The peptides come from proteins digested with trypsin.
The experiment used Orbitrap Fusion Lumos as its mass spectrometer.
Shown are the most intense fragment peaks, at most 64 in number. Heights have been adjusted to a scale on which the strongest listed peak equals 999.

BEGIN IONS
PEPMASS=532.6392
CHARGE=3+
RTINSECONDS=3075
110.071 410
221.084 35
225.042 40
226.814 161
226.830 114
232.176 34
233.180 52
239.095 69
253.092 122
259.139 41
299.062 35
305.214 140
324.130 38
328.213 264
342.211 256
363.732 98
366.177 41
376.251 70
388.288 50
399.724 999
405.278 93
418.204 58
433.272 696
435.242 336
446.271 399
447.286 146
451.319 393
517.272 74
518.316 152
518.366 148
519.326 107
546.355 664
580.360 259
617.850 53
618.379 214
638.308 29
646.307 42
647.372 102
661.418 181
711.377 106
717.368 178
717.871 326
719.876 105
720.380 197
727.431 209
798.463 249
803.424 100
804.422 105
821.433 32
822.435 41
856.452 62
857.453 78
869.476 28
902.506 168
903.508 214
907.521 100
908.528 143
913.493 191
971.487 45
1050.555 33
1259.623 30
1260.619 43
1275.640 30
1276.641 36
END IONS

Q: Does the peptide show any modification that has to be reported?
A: The answer is yes: a TMTpro tag on the N-terminus and a TMTpro tag on K8.

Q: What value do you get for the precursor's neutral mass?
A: The value is 1594.896 Da, the product of (m/z − 1.00728) and 3.

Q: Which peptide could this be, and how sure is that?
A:
- [+304.2071]-QIHDAFEK[+304.2071] (almost certain, 99%)

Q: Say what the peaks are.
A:
* 110.071 = imm H
* 253.092 = HD internal
* 305.214 = tag ion
* 324.130 = HDA internal
* 342.211 = b3 2+
* 366.177 = IHD internal
* 399.724 = b4 2+
* 405.278 = a1
* 433.272 = b1
* 435.242 = b5 2+
* 451.319 = y1
* 518.366 = a2
* 546.355 = b2
* 580.360 = y2
* 727.431 = y3
* 798.463 = y4
* 869.476 = b5
* 913.493 = y5
* 1050.555 = y6